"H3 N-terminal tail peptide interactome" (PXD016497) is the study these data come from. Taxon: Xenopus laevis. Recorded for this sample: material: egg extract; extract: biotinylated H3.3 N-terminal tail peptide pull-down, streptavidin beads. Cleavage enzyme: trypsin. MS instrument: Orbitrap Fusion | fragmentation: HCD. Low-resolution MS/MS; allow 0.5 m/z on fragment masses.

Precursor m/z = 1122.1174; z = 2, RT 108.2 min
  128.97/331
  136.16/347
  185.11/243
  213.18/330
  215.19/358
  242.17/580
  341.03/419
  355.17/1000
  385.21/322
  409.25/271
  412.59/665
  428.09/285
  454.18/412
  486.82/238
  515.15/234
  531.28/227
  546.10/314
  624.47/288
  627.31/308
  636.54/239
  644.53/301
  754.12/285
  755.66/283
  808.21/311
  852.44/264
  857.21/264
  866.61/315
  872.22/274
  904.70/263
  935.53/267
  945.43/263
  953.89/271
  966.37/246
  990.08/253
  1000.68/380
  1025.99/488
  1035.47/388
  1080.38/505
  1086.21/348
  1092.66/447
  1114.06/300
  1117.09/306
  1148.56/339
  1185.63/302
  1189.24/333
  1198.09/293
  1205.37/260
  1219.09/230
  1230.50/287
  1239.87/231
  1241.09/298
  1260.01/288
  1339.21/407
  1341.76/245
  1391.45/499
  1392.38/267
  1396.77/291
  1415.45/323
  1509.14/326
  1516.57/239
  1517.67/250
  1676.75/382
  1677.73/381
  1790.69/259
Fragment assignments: {"128.97": "y1-H2O", "136.16": "imm(Y)", "242.17": "b2", "355.17": "b3", "385.21": "y3-H2O", "454.18": "b4", "624.47": "b6", "627.31": "y5-NH3", "852.44": "b8", "945.43": "y16++", "966.37": "b9", "1035.47": "y8", "1114.06": "parent-NH3++", "1148.56": "y9", "1676.75": "y14", "1677.73": "y14 isotope"}
Best candidate: QLLVLGEVNELYVEQLQQK (prob. 90%); else LQLVLGEVNELYVEQLQQK (prob. 5%)
Two adjacent residues could be the other way round.
PTMs: none
Molecular formula: C101H167N25O32
Calculated monoisotopic mass: 2242.2209 Da
Order not fixed by the main ion series: Q1-L2, E7-V8, Y12-K19